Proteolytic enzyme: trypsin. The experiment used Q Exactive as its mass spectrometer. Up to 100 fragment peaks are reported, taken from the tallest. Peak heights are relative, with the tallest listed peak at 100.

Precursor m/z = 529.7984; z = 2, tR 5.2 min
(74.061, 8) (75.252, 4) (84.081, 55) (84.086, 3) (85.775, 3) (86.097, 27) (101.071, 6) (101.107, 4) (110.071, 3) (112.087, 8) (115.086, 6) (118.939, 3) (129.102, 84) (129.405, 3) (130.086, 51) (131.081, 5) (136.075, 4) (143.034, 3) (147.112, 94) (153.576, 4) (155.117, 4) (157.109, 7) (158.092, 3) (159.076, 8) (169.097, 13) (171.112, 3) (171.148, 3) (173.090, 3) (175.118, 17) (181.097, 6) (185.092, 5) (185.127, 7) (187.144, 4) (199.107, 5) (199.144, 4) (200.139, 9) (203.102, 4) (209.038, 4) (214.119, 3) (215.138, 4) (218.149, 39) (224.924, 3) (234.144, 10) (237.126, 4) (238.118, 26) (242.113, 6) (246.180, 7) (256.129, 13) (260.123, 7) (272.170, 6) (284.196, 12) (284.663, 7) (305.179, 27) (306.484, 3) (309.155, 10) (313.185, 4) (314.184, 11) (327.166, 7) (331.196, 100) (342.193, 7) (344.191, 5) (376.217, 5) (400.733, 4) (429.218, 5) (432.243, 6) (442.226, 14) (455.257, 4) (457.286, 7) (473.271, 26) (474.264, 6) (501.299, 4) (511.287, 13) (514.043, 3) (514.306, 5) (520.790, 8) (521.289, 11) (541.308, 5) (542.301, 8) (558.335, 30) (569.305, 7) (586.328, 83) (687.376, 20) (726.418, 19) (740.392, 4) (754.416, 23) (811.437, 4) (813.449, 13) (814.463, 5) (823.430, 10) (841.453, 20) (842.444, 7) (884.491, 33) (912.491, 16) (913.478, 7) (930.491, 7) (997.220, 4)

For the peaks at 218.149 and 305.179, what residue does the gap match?
Taking the difference yields 87.030, in agreement with serine (S), residue mass 87.032.

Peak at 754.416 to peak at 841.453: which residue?
Measured gap 87.037 versus residue mass 87.032: a match to serine (S).

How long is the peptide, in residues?
Residues: 10.

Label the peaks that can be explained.
147.11 = y1, 218.15 = y2, 305.18 = y3, 376.22 = y4, 473.27 = y5, 586.33 = b5, 342.19 = b6(2+), 754.42 = b7, 841.45 = b8, 912.49 = b9, 129.10 = y1-18, 130.09 = y1-17, 200.14 = y2-18, 455.26 = y5-18, 884.49 = y9-18, 569.31 = b5-17, 284.66 = b5-18(2+), 823.43 = b8-18, 558.34 = a5, 726.42 = a7, 813.45 = a8, 520.79 = p-18(2+), 521.29 = p-17(2+), 238.12 = internal-PAS-18, 256.13 = internal-PAS, 327.17 = internal-PASA, 74.06 = imm(T), 84.08 = imm(K-17), 86.10 = imm(L/I), 101.11 = imm(K), 112.09 = imm(R-17)

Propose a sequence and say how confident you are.
  RNTTIPASAK, 99%

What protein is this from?
Chaperone protein DnaK (dnaK, A0A0K2GIK4), residues 401 to 410.

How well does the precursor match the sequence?
Calculated m/z: 529.8013; error: -5.4 ppm.

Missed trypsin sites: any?
Yes; the enzyme missed 1, after R1.

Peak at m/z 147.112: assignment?
What appears at m/z 147.112 is y1, namely the last residue (K), charge 1+.